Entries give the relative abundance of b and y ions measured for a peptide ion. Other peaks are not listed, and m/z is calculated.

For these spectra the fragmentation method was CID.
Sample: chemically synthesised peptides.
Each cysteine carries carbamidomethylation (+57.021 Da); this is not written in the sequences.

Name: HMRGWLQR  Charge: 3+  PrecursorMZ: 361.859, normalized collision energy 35
135.057;1 = b2++ | 152.092;1 = y2++ | 175.119;6 = y1+ | 208.634;1 = y3++ | 213.108;3 = b3++ | 241.618;1 = b4++ | 269.107;3 = b2+ | 301.674;1 = y4++ | 303.178;9 = y2+ | 330.185;1 = y5++
334.658;3 = b5++ | 391.200;8 = b6++ | 408.235;8 = y6++ | 416.262;8 = y3+ | 425.208;1 = b3+ | 455.229;7 = b7++ | 473.756;100 = y7++ | 482.229;1 = b4+ | 602.341;1 = y4+ | 659.362;3 = y5+
668.309;1 = b5+ | 781.393;1 = b6+ | 815.464;1 = y6+ | 909.451;1 = b7+

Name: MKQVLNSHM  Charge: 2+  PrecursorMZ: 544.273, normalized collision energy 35
244.138;2 = b4++ | 260.143;41 = b2+ | 287.117;11 = y2+ | 300.681;1 = b5++ | 301.142;1 = y5++ | 374.149;16 = y3+ | 388.201;37 = b3+ | 401.218;1 = b7++ | 414.705;2 = y7++ | 469.747;49 = b8++
478.753;100 = y8++ | 487.270;28 = b4+ | 488.192;46 = y4+ | 600.354;22 = b5+ | 601.276;62 = y5+ | 700.345;67 = y6+ | 714.397;9 = b6+ | 801.429;5 = b7+ | 828.403;100 = y7+ | 938.488;5 = b8+
956.498;11 = y8+

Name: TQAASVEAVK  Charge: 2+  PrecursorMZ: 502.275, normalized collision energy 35
147.113;1 = y1+ | 230.114;37 = b2+ | 246.181;1 = y2+ | 273.168;1 = y5++ | 301.151;12 = b3+ | 317.218;2 = y3+ | 352.203;1 = y7++ | 372.188;4 = b4+ | 446.261;4 = y4+ | 451.751;2 = y9++
459.220;2 = b5+ | 545.329;4 = y5+ | 558.288;1 = b6+ | 632.361;12 = y6+ | 687.331;1 = b7+ | 703.398;23 = y7+ | 758.368;1 = b8+ | 774.436;100 = y8+ | 857.436;3 = b9+ | 902.494;1 = y9+

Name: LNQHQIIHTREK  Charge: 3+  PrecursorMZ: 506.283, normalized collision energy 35
147.113;3 = y1+ | 228.134;22 = b2+ | 247.130;1 = b4++ | 276.155;1 = y2+ | 311.159;3 = b5++ | 335.685;17 = y5++ | 356.193;11 = b3+ | 367.701;6 = b6++ | 392.227;9 = y6++ | 432.257;10 = y3+
448.769;11 = y7++ | 492.772;21 = b8++ | 493.252;23 = b4+ | 512.799;2 = y8++ | 533.304;30 = y4+ | 543.296;6 = b9++ | 581.328;100 = y9++ | 621.310;16 = b5+ | 621.347;16 = b10++ | 645.357;93 = y10++
670.363;52 = y5+ | 685.868;43 = b11++ | 702.379;60 = y11++ | 734.394;27 = b6+ | 783.447;9 = y6+ | 847.478;12 = b7+ | 896.531;4 = y7+ | 984.537;1 = b8+ | 1024.590;1 = y8+

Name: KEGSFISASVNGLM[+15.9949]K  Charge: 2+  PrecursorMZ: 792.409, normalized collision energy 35
258.145;5 = b2+ | 294.148;8 = y2+ | 315.166;2 = b3+ | 375.195;6 = b7++ | 402.198;5 = b4+ | 407.232;4 = y3+ | 418.221;1 = y8++ | 454.230;4 = b9++ | 461.737;5 = y9++ | 464.254;17 = y4+
518.279;6 = y10++ | 549.267;13 = b5+ | 578.297;34 = y5+ | 589.296;11 = b12++ | 591.813;9 = y11++ | 635.329;5 = y12++ | 662.351;61 = b6+ | 677.365;21 = y6+ | 719.356;20 = b14++ | 728.361;53 = y14++
749.383;30 = b7+ | 764.397;90 = y7+ | 820.420;24 = b8+ | 835.434;29 = y8+ | 907.452;13 = b9+ | 922.466;100 = y9+ | 1006.520;25 = b10+ | 1035.550;45 = y10+ | 1120.563;14 = b11+ | 1177.585;7 = b12+
1182.619;22 = y11+ | 1269.651;9 = y12+ | 1290.669;20 = b13+ | 1326.672;27 = y13+ | 1437.704;21 = b14+ | 1455.715;26 = y14+